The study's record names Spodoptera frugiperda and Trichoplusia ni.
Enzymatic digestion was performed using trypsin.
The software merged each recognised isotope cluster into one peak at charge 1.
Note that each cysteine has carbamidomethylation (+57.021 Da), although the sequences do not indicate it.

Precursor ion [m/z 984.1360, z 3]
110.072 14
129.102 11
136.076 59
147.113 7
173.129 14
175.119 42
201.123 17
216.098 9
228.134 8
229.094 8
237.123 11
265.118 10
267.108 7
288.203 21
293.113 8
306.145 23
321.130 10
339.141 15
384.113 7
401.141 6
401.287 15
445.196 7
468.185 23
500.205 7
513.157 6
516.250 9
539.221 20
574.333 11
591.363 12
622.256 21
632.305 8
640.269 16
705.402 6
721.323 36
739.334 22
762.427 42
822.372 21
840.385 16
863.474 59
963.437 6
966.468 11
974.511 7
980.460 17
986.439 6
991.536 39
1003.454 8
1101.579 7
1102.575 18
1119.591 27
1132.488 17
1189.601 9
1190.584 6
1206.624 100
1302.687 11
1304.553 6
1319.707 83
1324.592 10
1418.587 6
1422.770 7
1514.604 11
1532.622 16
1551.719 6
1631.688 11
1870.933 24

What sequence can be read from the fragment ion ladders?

From precursor m/z 984.1360 and charge 3+, the neutral mass comes to 2949.386 Da.

Beginning at water plus a proton (19.018), read the y ions from the C-terminus:
y1 175.119: +156.101 = R
y2 288.203: +113.084 = L/I
y3 401.287: +113.084 = L/I
y4 591.363: +190.076 = W(+3.99)
y5 705.402: +114.039 = N
y6 762.427: +57.025 = G
y7 863.474: +101.047 = T
y8 991.536: +128.062 = Q
y9 1119.591: +128.055 = Q
y10 1206.624: +87.033 = S
y11 1319.707: +113.083 = L/I
Whole peptide (MH+) minus the last y ion: 1630.69 = a gap (residues unknown)

b ions read from the N-terminal end; the starting point is a proton (1.007):
b? 339.141: +338.134 = a gap (residues unknown)
b? 468.185: +129.044 = E
b? 539.221: +71.036 = A
b? 640.269: +101.048 = T
b? 739.334: +99.065 = V
b? 840.385: +101.051 = T
b? 1003.454: +163.069 = Y
b? 1132.488: +129.034 = E
b? 1418.587: +286.099 = a gap (residues unknown)
b? 1532.622: +114.035 = N
b? 1631.688: +99.066 = V

Together the steps give [338.134 Da]EATVTYE[286.099 Da]NVLSQQTGNW[Trp->Kynurenin]LLR, with each open stretch written as its mass. Each L may be isoleucine.

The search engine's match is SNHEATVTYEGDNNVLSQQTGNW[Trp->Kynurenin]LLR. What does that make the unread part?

The gap of 338.134 is SNH, calculated 338.134.
The gap of 286.099 is GDN, calculated 286.091.
Calculated mass 2949.385 Da; observed 2949.386 Da.

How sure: good
Peak assignments:
110.072  immonium H
136.076  immonium Y
173.129  int. TV-28
175.119  y1
201.123  int. TV
216.098  int. SQ
229.094  int. NN
237.123  int. TY-28
265.118  int. TY
267.108  int. HE
288.203  y2
293.113  int. YE
321.130  b3-18
339.141  b3
401.141  int. GDNN
401.287  y3
468.185  b4
539.221  b5
574.333  y4-17
591.363  y4
622.256  b6-18
640.269  b6
705.402  y5
721.323  b7-18
739.334  b7
762.427  y6
822.372  b8-18
840.385  b8
863.474  y7
974.511  y8-17
991.536  y8
1003.454  b9
1101.579  y9-18
1102.575  y9-17
1119.591  y9
1132.488  b10
1189.601  y10-17
1206.624  y10
1302.687  y11-17
1319.707  y11
1418.587  b13
1514.604  b14-18
1532.622  b14
1631.688  b15